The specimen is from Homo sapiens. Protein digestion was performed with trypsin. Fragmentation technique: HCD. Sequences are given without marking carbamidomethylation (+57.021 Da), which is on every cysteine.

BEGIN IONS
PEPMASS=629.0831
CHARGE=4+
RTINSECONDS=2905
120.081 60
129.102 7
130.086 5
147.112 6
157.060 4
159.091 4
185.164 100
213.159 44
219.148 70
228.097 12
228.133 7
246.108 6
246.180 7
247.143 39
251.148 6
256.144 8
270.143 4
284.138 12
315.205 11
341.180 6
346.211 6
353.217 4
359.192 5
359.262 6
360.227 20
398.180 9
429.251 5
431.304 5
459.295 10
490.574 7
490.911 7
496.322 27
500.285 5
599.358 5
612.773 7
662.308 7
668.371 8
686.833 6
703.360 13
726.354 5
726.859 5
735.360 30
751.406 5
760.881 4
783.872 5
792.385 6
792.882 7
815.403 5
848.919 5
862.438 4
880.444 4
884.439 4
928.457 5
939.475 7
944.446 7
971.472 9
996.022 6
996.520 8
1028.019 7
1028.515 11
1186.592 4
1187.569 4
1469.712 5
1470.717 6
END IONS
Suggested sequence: IVFVLSSALNPWNKEM[+15.9949]GDHLVK
Confidence in the match: 99%
Modifications: oxidation on M16
Theoretical neutral mass: 2512.3148 Da
Precursor error: -4.6 ppm
Share of listed intensity explained: 89%
Backbone bonds with an ion: 17 of 21
Protein match: 4-hydroxyphenylpyruvate dioxygenase (HPD, P32754)
Location: 67-88
Precursor neutral mass: 2512.303 Da
Residues the ladder does not order: I1-V2, N13-K14, G17-D18
Peak annotations: F immonium 120.081, y1-H2O 129.102, y1-NH3 130.086, y1 147.112, W immonium 159.091, a2 185.164, b2 213.159, internal VF-CO 219.148, internal SSA-H2O 228.097, internal LN 228.133, internal SSA 246.108, y2 246.180, internal VF 247.143, internal HL 251.148, internal PW-CO 256.144, internal PW 284.138, internal VFV 346.211, internal LSSA 359.192, y3 359.262, b3 360.227, internal NPW 398.180, b4 459.295, y12+++ 490.574, y12+++ M+1 490.911, y4 496.322, y6 668.371, y11++ 686.833, y12-CH4SO++ 703.360, y12-H2O++ 726.354, y12-H2O++ M+1 726.859, y12++ 735.360, y7-CH4SO 751.406, y13-NH3++ 783.872, y13++ 792.385, y13++ M+1 792.882, y7 815.403, y14++ 848.919, y8-CH4SO 880.444, y15++ 884.439, y17-CH4SO++ 939.475, y8 944.446, y17++ 971.472, y18-CH4SO++ 996.022, y18-CH4SO++ M+1 996.520, y18++ 1028.019, y18++ M+1 1028.515, y10 1186.592, y12 1469.712, y12 M+1 1470.717